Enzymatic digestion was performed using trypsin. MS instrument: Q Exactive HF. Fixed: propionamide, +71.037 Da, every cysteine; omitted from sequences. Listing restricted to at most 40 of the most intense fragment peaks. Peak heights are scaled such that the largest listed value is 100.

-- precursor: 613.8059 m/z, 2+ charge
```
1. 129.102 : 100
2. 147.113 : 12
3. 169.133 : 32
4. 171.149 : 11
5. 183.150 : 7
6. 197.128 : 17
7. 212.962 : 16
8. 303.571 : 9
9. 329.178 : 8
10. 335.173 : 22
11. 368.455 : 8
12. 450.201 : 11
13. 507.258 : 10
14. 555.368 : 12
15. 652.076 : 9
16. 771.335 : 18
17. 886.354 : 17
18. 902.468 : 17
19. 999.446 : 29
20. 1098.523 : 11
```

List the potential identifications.
KVLDSFSN[+0.9840]GMK
Chance of being right: 98%

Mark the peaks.
129.102 (y1-H2O), 999.446 (y9), 335.173 (y3), 771.335 (y7), 886.354 (y8), 147.113 (y1), 450.201 (y4), 1098.523 (y10)

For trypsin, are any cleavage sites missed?
1, namely after K1.

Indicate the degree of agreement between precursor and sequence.
The computed m/z is 613.8079; the error is therefore -3.3 ppm.

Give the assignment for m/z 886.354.
The peak at m/z 886.354 is y8: the last 8 residues (DSFSNGMK), charge 1+.